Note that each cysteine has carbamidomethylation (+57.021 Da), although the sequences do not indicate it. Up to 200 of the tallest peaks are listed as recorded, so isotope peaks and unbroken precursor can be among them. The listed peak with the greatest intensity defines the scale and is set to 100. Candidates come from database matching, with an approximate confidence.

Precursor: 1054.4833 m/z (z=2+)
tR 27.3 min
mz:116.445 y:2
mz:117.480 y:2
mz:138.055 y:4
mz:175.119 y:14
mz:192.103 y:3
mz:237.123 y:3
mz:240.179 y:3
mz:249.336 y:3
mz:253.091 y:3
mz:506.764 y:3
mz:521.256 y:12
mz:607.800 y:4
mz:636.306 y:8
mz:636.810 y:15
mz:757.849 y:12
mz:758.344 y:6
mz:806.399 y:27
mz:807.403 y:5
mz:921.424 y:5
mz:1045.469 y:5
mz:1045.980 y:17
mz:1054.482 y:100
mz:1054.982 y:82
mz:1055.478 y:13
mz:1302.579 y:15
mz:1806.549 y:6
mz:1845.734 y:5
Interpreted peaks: 175.119 [y1], 237.123 [a2], 521.256 [y4], 607.800 [y9++], 636.306 [y10++], 757.849 [y13++], 758.344 [y13++ isotope], 806.399 [y6], 807.403 [y6 isotope], 921.424 [y7], 1045.469 [precursor-H2O++], 1045.980 [precursor-NH3++], 1054.482 [precursor++], 1054.982 [precursor++ isotope], 1055.478 [precursor++ 2nd isotope], 1302.579 [b12]
Possible identities:
- YTISEGGEGHRDWVSCVR: highly likely
Mods: only the fixed ones
Molecular formula: C89H134N28O30S
Monoisotopic mass: 2106.9541 Da
Precursor mass error: -1.0 ppm
Explained intensity: 87%
Order taken from the database: Y1-E5, G6-E8, H10-R11, W13-V14, S15-V17

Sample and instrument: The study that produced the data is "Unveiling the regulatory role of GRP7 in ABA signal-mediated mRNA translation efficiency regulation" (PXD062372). The specimen is from Arabidopsis thaliana. The sample: material: seedlings, 3 days old; strain: Col-0; genotype: pACTIN2::FLAG-eL18y transgenic; extract: anti-FLAG immunoprecipitate; method: in-gel digest, nanoLC-MS/MS Q Exactive. Enzyme used for proteolysis: trypsin. Note that fragmentation was by HCD.